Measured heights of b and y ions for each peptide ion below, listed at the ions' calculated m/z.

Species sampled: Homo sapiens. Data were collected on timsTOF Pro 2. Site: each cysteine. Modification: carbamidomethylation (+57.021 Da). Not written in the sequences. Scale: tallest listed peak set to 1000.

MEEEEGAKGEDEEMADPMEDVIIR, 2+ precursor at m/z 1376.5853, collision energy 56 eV
1289.623; 473 y11 | 1090.436; 407 b10 | 972.518; 793 y8 |
648.218; 367 b5 | 615.382; 1000 y5

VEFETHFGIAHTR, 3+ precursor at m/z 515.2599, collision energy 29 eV
938.495; 898 y8 | 801.437; 255 y7 | 722.852; 1000 y12++ |
654.368; 235 y6 | 484.263; 745 y4 | 469.751; 775 y8++

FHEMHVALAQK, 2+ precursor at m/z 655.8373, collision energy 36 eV
1036.503; 463 b9 | 1026.540; 364 y9 | 766.457; 727 y7 |
414.177; 1000 b3 | 346.208; 669 y3